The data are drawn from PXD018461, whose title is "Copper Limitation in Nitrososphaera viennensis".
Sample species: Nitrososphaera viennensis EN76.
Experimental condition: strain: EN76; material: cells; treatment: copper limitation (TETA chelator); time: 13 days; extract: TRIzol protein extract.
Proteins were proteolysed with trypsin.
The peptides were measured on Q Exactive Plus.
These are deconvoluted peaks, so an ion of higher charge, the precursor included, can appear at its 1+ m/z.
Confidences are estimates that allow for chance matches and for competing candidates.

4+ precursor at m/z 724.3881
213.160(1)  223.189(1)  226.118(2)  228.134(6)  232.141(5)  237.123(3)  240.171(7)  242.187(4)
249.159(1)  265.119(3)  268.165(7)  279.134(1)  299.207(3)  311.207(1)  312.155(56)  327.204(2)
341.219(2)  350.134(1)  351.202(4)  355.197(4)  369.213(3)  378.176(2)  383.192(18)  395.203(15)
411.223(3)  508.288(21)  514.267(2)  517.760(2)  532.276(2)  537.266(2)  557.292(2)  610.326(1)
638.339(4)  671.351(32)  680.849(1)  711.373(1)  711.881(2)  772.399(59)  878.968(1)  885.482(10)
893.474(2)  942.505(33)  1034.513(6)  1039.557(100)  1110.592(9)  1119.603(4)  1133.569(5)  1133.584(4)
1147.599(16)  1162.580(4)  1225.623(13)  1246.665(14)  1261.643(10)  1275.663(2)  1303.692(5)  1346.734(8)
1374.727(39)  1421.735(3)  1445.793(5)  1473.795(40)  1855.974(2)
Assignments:
232.141  y2
395.203  y3
508.288  y4
671.351  y5
772.399  y6
885.482  y7
942.505  y8
1039.557  y9
1110.592  y10
1225.623  y11
1421.735  y13
711.373  y13++
242.187  b2
557.292  b5
1034.513  b9
517.760  b9++
1147.599  b10
1246.665  b11
1303.692  b12
1374.727  b13
1473.795  b14
1855.974  b18
378.176  y3-NH3
1119.603  a10
1346.734  a13
1445.793  a14
213.160  int IV
226.118  int APG
228.134  int VGA
237.123  int TY-CO
265.119  int TY
268.165  int AVP
312.155  int PVD
327.204  int VGAV
341.219  int AIVG
350.134  int DYA
369.213  int PGIT
383.192  int PVDA
411.223  int VPVD
532.276  int PGITY
537.266  int PVDAPG
Best match: LKAEDKDYAIVGAVPVDAPGITYIYGR (0.99)
Formula: C133H208N32O40
Calculated mass: 2893.5226 Da
Error: +0.3 ppm
Explained intensity: 90%
Bond coverage: 18 of 26
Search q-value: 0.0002
Protein match: 4-hydroxybutyryl-CoA dehydratase (NVIE_017160, A0A060HL93)
Organism: Nitrososphaera viennensis
Neutral mass: 2893.523 Da